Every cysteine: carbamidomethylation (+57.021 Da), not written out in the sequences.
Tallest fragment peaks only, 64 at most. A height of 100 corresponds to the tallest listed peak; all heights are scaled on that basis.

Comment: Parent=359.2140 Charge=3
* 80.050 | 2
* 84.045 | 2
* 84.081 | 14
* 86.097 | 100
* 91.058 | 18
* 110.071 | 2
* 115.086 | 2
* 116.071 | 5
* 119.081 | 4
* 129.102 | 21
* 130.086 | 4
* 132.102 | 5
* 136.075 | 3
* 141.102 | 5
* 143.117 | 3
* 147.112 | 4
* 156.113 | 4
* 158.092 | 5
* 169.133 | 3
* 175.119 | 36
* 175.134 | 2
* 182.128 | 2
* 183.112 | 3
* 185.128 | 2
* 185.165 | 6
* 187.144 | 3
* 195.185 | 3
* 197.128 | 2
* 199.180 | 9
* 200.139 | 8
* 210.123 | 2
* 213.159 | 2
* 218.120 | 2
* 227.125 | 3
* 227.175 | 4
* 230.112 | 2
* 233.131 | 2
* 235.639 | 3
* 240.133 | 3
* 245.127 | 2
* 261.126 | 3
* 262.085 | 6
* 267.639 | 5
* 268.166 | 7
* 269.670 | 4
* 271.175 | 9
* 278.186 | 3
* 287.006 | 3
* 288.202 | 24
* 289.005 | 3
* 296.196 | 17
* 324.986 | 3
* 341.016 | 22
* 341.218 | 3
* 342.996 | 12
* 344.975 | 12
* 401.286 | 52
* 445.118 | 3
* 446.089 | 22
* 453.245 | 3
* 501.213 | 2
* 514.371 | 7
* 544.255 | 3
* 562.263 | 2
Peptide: AKTCTIILR
Chance of being right: 95%
Mods: only the fixed ones; Molecular formula: C46H86N14O13S; Precursor mass error: -1.7 ppm; Intensity explained: 53%; Organism: Mus musculus; Neutral mass: 1074.620 Da; Order not shown by the fragments: A1-K2, T3-T5
Explained peaks: 175.119 [y1 +R] | 288.202 [y2 +L] | 401.286 [y3 +I] | 514.371 [y4 +I] | 200.139 [b2 +AK] | 562.263 [b5 +TCT] | 158.092 [y1-NH3] | 271.175 [y2-NH3] | 182.128 [b2-H2O] | 183.112 [b2-NH3] | 544.255 [b5-H2O] | 199.180 [internal II-CO] | 227.175 [internal II] | 262.085 [internal TC] | 84.081 [imm. K-NH3] | 86.097 [imm. L/I]

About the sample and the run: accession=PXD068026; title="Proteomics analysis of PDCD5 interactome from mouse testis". Sample: Mus musculus. PDCD5 immunoprecipitation from testis; SDS-PAGE, in-gel reduction, alkylation and trypsin digestion; C18 StageTip cleanup; nano-LC on 25 cm C18 column, 30 min gradient; Q Exactive Plus, HCD, data-dependent acquisition. Sample conditions: material: testis; genotype: wild type; extract: PDCD5 immunoprecipitate. The digestion used trypsin. Instrument used: Q Exactive Plus. Fragments with a clear isotope pattern were recalculated as singly charged ions.